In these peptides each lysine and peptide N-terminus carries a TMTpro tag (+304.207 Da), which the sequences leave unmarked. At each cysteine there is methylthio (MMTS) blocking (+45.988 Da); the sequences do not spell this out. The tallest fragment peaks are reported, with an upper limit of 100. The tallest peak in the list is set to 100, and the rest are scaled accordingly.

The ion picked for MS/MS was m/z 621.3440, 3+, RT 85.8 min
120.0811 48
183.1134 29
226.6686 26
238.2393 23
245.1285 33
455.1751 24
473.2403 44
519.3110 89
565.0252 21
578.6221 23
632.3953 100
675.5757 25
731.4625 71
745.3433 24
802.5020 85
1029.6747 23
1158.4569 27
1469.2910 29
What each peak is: Imm-F 120.0811, internal PF 245.1285, internal DPFI 473.2403, b2 519.3110, b3 632.3953, b4 731.4625, b5 802.5020
Peptide: VDIVAINDPFIDLN
Reliability: 85%
Monoisotopic mass: 1861.0158 Da
Backbone bonds with an ion: 4 of 13
Source protein: Glyceraldehyde-3-phosphate dehydrogenase (GAPDH, P04406)
Protein positions: 28-41
Protein's organism: Homo sapiens
Cleavage: one end was not made by the enzyme

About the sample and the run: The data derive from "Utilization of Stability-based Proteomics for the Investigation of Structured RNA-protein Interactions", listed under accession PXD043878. Source species: Homo sapiens. The sample: strain: LNCaP; material: nuclear lysate. The proteins had been digested by trypsin. Run on Orbitrap Exploris 480, fragmented with HCD.